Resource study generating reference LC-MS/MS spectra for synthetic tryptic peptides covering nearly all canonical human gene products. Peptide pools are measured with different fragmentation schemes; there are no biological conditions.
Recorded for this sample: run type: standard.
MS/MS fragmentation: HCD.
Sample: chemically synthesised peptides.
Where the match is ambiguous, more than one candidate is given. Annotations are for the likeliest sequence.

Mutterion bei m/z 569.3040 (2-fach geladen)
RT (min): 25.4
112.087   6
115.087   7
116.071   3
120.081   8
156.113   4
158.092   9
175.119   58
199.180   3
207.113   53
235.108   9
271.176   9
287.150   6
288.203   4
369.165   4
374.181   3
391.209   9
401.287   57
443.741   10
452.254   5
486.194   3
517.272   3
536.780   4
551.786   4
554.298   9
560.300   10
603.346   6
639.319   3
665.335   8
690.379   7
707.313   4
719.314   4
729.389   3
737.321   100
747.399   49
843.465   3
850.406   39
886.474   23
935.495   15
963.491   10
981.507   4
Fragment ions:
ion	m/z
y1	175.12
y2	288.20
y3	401.29
y5	603.35
y6	690.38
y7	747.40
y8(2+)	452.25
b2	235.11
b3	391.21
b7	737.32
b7(2+)	369.17
b8	850.41
b9	963.49
y1-NH3	158.09
y2-NH3	271.18
y7-H2O	729.39
y8-NH3	886.47
y8-NH3(2+)	443.74
y9-NH3(2+)	517.27
b3-NH3	374.18
b7-H2O	719.31
a2	207.11
a9	935.50
p-H2O(2+)	560.30
immonium R-NH3	112.09
immonium F	120.08
Suggested sequence: SFRGSSDLIR
Est. probability: 0.99
Next best: none
Molecular formula: C48H80N16O16
Monoisotopic mass: 1136.5938 Da
Explained intensity: 89%
Bond coverage: 7 of 9